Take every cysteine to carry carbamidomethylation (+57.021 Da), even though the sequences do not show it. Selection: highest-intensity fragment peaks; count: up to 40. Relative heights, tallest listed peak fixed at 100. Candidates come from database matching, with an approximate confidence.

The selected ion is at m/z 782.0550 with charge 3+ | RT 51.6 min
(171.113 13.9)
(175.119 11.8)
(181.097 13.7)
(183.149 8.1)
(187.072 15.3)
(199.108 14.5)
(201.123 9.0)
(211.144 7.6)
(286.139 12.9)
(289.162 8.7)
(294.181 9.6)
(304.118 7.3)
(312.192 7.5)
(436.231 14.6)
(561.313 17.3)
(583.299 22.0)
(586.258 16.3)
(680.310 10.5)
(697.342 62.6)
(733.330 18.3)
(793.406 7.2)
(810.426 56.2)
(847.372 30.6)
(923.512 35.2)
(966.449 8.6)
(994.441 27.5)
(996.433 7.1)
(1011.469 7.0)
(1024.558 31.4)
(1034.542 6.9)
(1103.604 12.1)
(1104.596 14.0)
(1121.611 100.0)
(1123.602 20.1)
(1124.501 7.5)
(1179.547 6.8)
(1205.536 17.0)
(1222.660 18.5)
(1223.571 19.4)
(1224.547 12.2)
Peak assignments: {"y1": 175.119, "y2": 289.162, "y3": 436.231, "y4": 583.299, "y5": 697.342, "y6": 810.426, "y7": 923.512, "y8": 1024.558, "y9": 1121.611, "y9(2+)": 561.313, "y10": 1222.660, "b2": 187.072, "b3": 286.139, "b5": 586.258, "b6": 733.330, "b7": 847.372, "b8": 994.441, "y5-NH3": 680.310, "y6-NH3": 793.406, "y9-H2O": 1103.604, "b10-H2O": 1205.536, "a8": 966.449, "int. AV": 171.113, "int. TP-H2O": 181.097, "int. TP": 199.108, "int. PTL-H2O": 294.181, "int. PTL": 312.192}
Putative peptide: DAVYHFNFQTPTLLNFFNR, probability 99%
Formula: C111H154N28O29
Monoisotopic mass: 2343.1437 Da
Bond coverage: 16 of 18
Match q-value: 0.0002
Observed mass: 2343.143 Da
Order taken from the database: D1-A2, Y4-H5

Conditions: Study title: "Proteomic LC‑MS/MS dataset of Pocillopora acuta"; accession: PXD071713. Taxon: Pocillopora acuta. The proteins had been digested by trypsin. Instrument: Q Exactive HF, HCD.